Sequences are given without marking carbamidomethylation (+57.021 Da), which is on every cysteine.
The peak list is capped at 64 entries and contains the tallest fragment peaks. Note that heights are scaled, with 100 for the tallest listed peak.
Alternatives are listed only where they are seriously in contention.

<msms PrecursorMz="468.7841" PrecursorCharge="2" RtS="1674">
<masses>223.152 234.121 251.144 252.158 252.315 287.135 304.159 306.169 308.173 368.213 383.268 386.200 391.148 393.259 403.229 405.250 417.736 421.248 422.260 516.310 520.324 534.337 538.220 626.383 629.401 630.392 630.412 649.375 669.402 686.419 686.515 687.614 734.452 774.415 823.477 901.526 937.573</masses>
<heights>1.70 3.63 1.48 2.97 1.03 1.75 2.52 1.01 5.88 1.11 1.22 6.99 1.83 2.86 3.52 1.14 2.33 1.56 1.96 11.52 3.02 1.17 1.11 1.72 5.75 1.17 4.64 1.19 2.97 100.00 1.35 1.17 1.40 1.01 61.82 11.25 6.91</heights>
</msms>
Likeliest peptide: IHGLIVER
Match probability: 0.99
Mass error: -1.7 ppm
Explained intensity: 79%
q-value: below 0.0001
Order taken from the database: E7-R8
Ion assignments: y_2 = 304.159; y_3 = 403.229; y_4 = 516.310; y_5 = 629.401; y_6 = 686.419; y_7 = 823.477; b_3 = 308.173; b_4 = 421.248; b_5 = 534.337; y_2-NH3 = 287.135; y_3-NH3 = 386.200; y_6-NH3 = 669.402; a_2 = 223.152; a_4 = 393.259

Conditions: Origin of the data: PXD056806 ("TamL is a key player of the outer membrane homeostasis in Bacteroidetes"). Sample source (organism): Flavobacterium johnsoniae. Conditions of this sample: medium: CYE medium. Proteins were cut into peptides with trypsin. Spectrometer: timsTOF Pro.